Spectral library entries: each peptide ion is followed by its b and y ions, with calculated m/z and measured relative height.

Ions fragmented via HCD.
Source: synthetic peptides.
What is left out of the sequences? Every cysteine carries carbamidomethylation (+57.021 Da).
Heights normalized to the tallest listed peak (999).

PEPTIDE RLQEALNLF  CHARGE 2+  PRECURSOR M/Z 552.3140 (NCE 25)
(166.086,215) y1;(264.150,4) b4^2+;
(270.192,12) b2;(279.170,162) y2;
(299.669,66) b5^2+;(356.211,116) b6^2+;
(393.213,25) y3;(398.251,51) b3;
(413.233,156) b7^2+;(469.775,287) b8^2+;
(506.297,7) y4;(527.294,67) b4;
(577.334,3) y5;(598.331,300) b5;
(706.377,2) y6;(711.415,325) b6;
(825.458,999) b7;(938.542,297) b8

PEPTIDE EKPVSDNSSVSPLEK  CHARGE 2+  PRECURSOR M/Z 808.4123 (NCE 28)
(147.113,109) y1;(258.145,74) b2;
(276.155,93) y2;(355.198,41) b3;
(389.239,27) y3;(454.266,134) b4;
(486.292,644) y4;(541.298,29) b5;
(573.324,499) y5;(670.838,61) b13^2+;
(672.393,73) y6;(679.844,674) y13^2+;
(735.360,39) b14^2+;(759.425,217) y7;
(770.368,53) b7;(846.457,177) y8;
(960.500,222) y9;(1075.527,367) y10;
(1130.532,51) b11;(1162.559,999) y11;
(1261.627,113) y12;(1340.669,40) b13;
(1358.680,66) y13

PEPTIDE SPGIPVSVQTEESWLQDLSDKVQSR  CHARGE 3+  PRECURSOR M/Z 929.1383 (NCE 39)
(175.119,999) y1;(185.092,264) b2;
(242.114,104) b3;(262.151,330) y2;
(390.210,509) y3;(489.278,418) y4;
(617.373,996) y5;(644.846,199) y11^2+;
(732.400,348) y6;(819.432,866) y7;
(932.516,656) y8;(1047.543,810) y9;
(1175.601,650) y10;(1288.686,545) y11;
(1561.797,169) y13

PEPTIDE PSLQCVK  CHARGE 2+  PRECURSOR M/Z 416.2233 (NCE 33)
(147.113,490) y1;(185.092,274) b2;
(246.181,185) y2;(298.176,115) b3;
(406.212,281) y3;(426.235,122) b4;
(534.270,194) y4;(647.354,375) y5;
(685.334,79) b6;(734.387,999) y6

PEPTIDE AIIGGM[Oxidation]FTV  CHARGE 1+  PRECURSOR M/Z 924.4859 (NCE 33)
(118.086,33) y1;(185.128,807) b2;
(219.134,283) y2;(298.213,192) b3;
(355.234,145) b4;(366.202,358) y3;
(412.255,540) b5;(513.238,102) y4;
(559.291,999) b6;(706.359,122) b7;
(740.365,352) y7;(807.407,67) b8

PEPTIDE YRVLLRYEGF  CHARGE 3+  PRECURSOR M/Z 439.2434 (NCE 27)
(166.086,285) y1;(223.108,65) y2;
(320.172,29) b2;(401.258,93) b6^2+;
(419.240,56) b3;(482.790,37) b7^2+;
(532.324,53) b4;(547.311,398) b8^2+;
(575.822,999) b9^2+;(576.830,162) y9^2+;
(645.408,7) b5;(671.315,34) y5

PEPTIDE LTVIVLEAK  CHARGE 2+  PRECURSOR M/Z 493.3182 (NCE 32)
(147.113,69) y1;(215.139,521) b2;
(218.150,342) y2;(280.176,6) y5^2+;
(314.207,140) b3;(336.718,17) y6^2+;
(347.193,232) y3;(386.252,10) y7^2+;
(427.292,55) b4;(460.277,442) y4;
(559.345,831) y5;(672.429,990) y6;
(771.497,999) y7;(872.545,406) y8

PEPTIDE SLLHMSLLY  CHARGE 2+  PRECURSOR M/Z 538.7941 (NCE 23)
(182.081,999) y1;(201.123,26) b2;
(295.165,307) y2;(314.207,6) b3;
(335.173,2) b6^2+;(391.715,42) b7^2+;
(408.249,9) y3;(448.257,152) b8^2+;
(451.266,22) b4;(495.278,4) y8^2+;
(495.281,4) y4;(582.307,46) b5;
(626.322,5) y5;(669.339,67) b6;
(763.381,8) y6;(782.423,557) b7;
(876.465,41) y7;(895.507,876) b8

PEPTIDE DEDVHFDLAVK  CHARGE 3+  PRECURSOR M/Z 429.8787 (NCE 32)
(147.113,702) y1;(159.113,19) y3^2+;
(215.655,15) y4^2+;(245.077,241) b2;
(246.181,385) y2;(317.218,308) y3;
(346.703,12) y6^2+;(360.104,48) b3;
(415.232,999) y7^2+;(429.667,10) b7^2+;
(430.302,435) y4;(464.766,263) y8^2+;
(522.280,366) y9^2+;(545.329,187) y5;
(586.801,44) y10^2+;(596.231,25) b5;
(692.398,480) y6;(743.299,37) b6;
(829.457,147) y7;(858.326,41) b7;
(971.411,31) b8;(1042.448,8) b9